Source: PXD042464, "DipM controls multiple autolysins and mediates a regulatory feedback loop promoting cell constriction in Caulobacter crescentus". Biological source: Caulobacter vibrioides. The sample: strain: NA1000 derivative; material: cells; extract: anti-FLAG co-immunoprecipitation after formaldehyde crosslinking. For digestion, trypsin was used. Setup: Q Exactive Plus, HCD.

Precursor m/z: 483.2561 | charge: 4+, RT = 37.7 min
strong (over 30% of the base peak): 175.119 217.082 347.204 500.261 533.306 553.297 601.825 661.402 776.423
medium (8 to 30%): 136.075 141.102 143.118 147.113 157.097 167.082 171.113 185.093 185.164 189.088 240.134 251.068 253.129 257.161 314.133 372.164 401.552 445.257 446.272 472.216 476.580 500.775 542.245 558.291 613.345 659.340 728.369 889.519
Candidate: KQWGLDPSELDKSVTAR
Chance of being right: 99%
PTMs: none
Molecular formula: C84H136N24O28
Explained intensity: 87%
Backbone bonds with an ion: 12 of 16
Organism: Caulobacter vibrioides
Measured neutral mass: 1928.995 Da
Residues the ladder does not order: K1-Q2, W3-G4, S8-E9, T15-A16
Peak annotations:
GL-CO internal	143.118
PS-CO internal	157.097
PS-H2O internal	167.082
GL internal	171.113
y1+	175.119
PS internal	185.093
SE-CO internal	189.088
SE internal	217.082
b2-NH3+	240.134
b2+	257.161
PSE internal	314.133
y3+	347.204
QWG internal	372.164
y11+++	401.552
y8++	445.257
y4+	446.272
WGLD internal	472.216
b4+	500.261
y9-H2O++	500.775
y5+	533.306
PSELD internal	542.245
y10++	553.297
y11++	601.825
b5+	613.345
y12++	659.340
y6+	661.402
b6+	728.369
y7+	776.423
y8+	889.519